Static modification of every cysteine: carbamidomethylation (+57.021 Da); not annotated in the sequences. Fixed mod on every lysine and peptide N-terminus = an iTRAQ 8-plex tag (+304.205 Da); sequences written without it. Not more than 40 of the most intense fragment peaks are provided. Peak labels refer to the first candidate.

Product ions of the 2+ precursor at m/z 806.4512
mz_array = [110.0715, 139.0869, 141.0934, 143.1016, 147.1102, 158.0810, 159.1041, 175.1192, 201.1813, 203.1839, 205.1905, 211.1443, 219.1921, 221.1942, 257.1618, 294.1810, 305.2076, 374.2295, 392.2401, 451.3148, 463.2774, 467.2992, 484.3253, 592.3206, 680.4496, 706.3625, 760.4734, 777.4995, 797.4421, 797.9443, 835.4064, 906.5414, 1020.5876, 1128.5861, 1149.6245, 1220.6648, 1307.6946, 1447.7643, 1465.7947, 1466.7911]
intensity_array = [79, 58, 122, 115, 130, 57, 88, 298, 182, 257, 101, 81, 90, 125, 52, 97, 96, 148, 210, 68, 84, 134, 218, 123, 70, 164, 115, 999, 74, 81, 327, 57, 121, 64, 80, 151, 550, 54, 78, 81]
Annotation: 175.1192 (y1 +R), 484.3253 (y4 +PLV), 680.4496 (y6 +PV), 777.4995 (y7 +P), 906.5414 (y8 +E), 1020.5876 (y9 +N), 1149.6245 (y10 +E), 1220.6648 (y11 +A), 392.2401 (b1 +S), 463.2774 (b2 +A), 592.3206 (b3 +E), 706.3625 (b4 +N), 835.4064 (b5 +E), 1128.5861 (b8 +PPV), 257.1618 (y2-NH3), 467.2992 (y4-NH3), 760.4734 (y7-NH3), 797.4421 (p-H2O 2+), 797.9443 (p-NH3 2+), 211.1443 (internal PL), 294.1810 (internal PPV)
Possible peptides:
- SAENEPPVPLVR (prob. 0.99)
Chemical formula: C64[13C]7H118N19[15N]O22
Intensity explained: 59%
Bond coverage: 8 of 11

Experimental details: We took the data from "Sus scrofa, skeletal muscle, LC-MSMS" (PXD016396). Source organism: Sus scrofa domesticus. Muscle lysed in SDS/urea buffer with PMSF, reduced with TCEP, alkylated with iodoacetamide, trypsin digested, iTRAQ 8-plex labelled, pooled and fractionated; nano-LC-MS/MS on an Orbitrap instrument. The sample: run type: fraction series; strain: Duroc x Landrace x Large White crossbred; material: longissimus dorsi skeletal muscle; multiplexed diets: control (1.31% lysine), lysine deficiency (0.83% lysine), lysine rescue, pooled reference; fraction: 10. Peptides were produced with trypsin as the protease. The instrument in this experiment was Orbitrap Fusion; ions were fragmented by HCD.